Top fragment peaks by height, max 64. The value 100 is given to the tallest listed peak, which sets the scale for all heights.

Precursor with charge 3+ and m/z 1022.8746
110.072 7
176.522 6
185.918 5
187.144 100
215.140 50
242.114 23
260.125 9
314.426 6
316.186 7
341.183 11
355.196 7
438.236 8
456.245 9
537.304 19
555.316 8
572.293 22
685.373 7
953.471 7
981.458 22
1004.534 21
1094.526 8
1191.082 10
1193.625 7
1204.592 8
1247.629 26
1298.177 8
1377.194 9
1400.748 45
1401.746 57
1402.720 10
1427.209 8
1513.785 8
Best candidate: TLTGTVIDSGDGVTHVIPVAEGYVIGSC(+57.02)IK(+8.01), probable, 90%
Elemental formula: C128[13C]6H220N32[15N]2O45S
Calculated monoisotopic mass: 3065.5835 Da
Mass error: +6.0 ppm
Matched intensity: 74%
Bond coverage: 9 of 29
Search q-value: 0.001
Source protein: Actin-related protein 3 (ACTR3, P61158)
Position in protein: 162-191
Stretches of unproven order: T1-L2, G4-V6, D8-I17, P18-V19, A20-E21, G22-V24, G26-K30
Peak assignments: 187.144 a2, 1401.746 y13 isotope, 215.140 b2, 1400.748 y13, 1247.629 y24 2+, 242.114 TGT-H2O internal, 572.293 y5, 1004.534 y9, 1191.082 y23 2+, 260.125 TGT internal, 456.245 b5-H2O, 555.316 b6-H2O, 1204.592 y11, 316.186 b3, 110.072 imm(H), 685.373 y6, 355.196 b4-H2O

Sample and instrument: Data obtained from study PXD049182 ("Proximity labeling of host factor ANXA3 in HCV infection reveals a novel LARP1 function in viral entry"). Digestion protease: trypsin. The peptide ions were fragmented by HCD; the mass spectrometer was Q Exactive.